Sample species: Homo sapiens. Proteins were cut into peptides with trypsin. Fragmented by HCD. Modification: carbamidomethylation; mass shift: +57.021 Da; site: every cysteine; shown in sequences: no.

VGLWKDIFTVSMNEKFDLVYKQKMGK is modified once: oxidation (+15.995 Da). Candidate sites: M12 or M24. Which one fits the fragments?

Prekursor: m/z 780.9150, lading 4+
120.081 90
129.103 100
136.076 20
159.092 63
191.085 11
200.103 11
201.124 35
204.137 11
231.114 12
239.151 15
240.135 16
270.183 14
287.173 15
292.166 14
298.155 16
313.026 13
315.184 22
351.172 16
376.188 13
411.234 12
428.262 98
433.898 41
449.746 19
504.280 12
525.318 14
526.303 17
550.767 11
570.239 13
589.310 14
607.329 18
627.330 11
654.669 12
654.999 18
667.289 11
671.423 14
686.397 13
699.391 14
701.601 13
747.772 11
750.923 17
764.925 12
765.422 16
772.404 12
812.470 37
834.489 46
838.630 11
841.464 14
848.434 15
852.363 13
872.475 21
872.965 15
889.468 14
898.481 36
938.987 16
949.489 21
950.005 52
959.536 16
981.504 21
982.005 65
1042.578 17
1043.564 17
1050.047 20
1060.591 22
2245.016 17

The modification is assigned to M24: VGLWKDIFTVSMNEKFDLVYKQKM[Oxidation]GK. y_7²⁺ at 449.746, y_14²⁺ at 872.475 and y_7 at 898.481 will fit M24 but will not fit M12.

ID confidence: 99%
Interpreted peaks: 120.081 imm(F), 129.103 a_2, 136.076 imm(Y), 159.092 imm(W), 201.124 int TV, 204.137 y_2, 240.135 y_4²⁺, 270.183 b_3, 287.173 y_3-CH4SO, 292.166 int YK, 315.184 int WK, 351.172 y_3, 376.188 int DIF, 449.746 y_7²⁺, 607.329 y_5, 654.669 y_16³⁺, 654.999 y_16³⁺+i, 671.423 y_6-CH4SO, 699.391 b_6, 750.923 y_12²⁺, 812.470 b_7, 834.489 y_7-CH4SO, 872.475 y_14²⁺, 898.481 y_7, 959.536 b_8, 981.504 y_16²⁺, 1042.578 b_9-H2O, 1043.564 b_9-NH3, 1060.591 b_9